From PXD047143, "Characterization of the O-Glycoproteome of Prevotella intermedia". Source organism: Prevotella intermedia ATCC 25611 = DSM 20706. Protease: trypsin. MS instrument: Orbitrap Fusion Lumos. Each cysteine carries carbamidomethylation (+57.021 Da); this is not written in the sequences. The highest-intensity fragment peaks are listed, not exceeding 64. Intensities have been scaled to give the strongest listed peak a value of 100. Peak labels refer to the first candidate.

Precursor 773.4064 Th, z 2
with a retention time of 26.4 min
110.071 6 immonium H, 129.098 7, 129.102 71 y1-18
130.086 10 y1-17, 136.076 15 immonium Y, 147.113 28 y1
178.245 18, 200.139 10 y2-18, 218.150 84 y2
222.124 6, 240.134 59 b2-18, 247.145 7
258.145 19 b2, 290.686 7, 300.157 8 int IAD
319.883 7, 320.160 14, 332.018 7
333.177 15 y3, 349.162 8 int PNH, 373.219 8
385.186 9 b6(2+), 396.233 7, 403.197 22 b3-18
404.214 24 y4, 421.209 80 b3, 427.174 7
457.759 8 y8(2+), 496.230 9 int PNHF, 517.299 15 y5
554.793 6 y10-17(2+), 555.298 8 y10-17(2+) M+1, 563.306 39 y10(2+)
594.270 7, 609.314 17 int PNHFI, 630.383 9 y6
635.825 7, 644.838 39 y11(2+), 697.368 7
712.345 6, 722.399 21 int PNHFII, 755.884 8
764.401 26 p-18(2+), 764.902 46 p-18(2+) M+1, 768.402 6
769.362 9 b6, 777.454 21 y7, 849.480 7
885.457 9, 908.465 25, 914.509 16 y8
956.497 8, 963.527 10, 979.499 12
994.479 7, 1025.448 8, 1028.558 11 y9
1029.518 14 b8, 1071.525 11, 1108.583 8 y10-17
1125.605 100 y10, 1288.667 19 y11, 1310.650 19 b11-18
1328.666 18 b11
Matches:
* EKYPNHFIIADAK (confidence 99%)
Elemental formula: C72H108N18O20
Monoisotopic mass: 1544.7987 Da
Precursor error: -0.3 ppm
Bonds covered: 11 of 12
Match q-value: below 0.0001
Protein: Orotidine 5'-phosphate decarboxylase (pyrF, A0A2A6EHV6)
Position in protein: 84-96
Organism: Prevotella intermedia
Order not shown by the fragments: E1-K2